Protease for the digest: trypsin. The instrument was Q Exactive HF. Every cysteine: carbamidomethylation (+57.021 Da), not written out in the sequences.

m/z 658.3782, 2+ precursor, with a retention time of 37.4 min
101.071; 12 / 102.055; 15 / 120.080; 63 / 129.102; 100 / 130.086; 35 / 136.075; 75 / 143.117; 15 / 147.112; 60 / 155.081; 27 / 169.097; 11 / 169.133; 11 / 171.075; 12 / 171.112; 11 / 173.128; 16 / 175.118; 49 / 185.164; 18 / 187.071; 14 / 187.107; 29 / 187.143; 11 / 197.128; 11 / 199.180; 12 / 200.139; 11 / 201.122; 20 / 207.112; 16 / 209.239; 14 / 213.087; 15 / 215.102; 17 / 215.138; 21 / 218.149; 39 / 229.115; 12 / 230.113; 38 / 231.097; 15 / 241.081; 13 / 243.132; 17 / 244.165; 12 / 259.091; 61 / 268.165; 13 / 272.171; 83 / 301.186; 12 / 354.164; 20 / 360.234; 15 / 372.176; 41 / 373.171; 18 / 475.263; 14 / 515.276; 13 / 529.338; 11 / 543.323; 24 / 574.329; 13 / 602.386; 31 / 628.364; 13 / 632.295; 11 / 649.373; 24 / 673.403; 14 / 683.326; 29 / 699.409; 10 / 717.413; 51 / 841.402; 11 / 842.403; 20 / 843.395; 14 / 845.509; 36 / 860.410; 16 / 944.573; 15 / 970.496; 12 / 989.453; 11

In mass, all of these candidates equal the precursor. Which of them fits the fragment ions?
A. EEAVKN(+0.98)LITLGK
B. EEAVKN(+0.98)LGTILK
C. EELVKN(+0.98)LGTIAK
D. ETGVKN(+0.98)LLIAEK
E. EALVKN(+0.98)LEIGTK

Option C.

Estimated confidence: secure
Peaks accounted for: 147.11 y1; 218.15 y2; 602.39 y6; 717.41 y7; 845.51 y8; 944.57 y9; 529.34 y10++; 259.09 b2; 372.18 b3; 129.10 y1-H2O; 130.09 y1-NH3; 200.14 y2-H2O; 201.12 y2-NH3; 699.41 y7-H2O; 241.08 b2-H2O; 354.16 b3-H2O; 102.06 a1; 231.10 a2; 649.37 precursor-H2O++